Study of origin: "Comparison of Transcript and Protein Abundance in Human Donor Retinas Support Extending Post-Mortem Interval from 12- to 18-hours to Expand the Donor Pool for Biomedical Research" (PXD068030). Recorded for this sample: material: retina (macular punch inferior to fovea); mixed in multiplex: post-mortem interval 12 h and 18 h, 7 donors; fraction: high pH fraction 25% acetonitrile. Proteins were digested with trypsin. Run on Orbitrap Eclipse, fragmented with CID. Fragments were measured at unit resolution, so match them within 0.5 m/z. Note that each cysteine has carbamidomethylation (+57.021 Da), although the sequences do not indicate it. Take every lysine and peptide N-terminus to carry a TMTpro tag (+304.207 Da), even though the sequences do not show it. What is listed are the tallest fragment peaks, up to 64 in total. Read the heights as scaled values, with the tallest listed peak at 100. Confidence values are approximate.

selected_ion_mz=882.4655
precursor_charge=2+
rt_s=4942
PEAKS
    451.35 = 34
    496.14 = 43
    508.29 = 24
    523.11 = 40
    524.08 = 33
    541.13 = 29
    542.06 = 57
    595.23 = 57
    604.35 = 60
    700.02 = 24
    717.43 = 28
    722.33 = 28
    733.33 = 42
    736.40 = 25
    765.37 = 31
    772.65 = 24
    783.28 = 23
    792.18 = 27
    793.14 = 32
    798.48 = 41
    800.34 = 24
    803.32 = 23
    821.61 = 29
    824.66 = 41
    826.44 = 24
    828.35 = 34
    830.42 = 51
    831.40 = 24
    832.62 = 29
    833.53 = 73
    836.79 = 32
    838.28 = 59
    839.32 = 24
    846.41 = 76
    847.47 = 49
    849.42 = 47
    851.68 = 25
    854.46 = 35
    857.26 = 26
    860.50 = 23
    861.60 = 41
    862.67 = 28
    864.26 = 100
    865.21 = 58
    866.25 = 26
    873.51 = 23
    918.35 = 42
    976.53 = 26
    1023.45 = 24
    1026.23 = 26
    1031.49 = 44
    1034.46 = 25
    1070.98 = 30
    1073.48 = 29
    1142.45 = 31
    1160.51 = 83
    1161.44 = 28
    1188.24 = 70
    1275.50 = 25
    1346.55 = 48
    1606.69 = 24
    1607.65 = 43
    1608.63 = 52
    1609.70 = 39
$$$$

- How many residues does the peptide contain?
  13 residues.

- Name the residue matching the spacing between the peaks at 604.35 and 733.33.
  The gap amounts to 128.98; the matching residue is glutamate (E) at residue mass 129.04.

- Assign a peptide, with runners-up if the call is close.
  LADELGGLWENSR
Probability: 0.99

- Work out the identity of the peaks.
  b3 = 604.35; b4 = 733.33; b5-H2O = 828.35; b5 = 846.41; b5 M+1 = 847.47; prec-H2O++ = 873.51; y8 = 918.35; y9 = 1031.49; b8 = 1073.48; y10 = 1160.51; y10 M+1 = 1161.44; y11 = 1275.50; y12 = 1346.55

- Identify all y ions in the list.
  y8, y9, y10, y11 and y12.

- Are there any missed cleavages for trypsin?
  There are none.

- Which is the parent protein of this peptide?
  Speckle-type POZ protein (SPOP, O43791), residues 186 to 198.

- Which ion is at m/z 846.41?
  The m/z 846.41 peak is b5, meaning the first 5 residues (LADEL), charge 1+.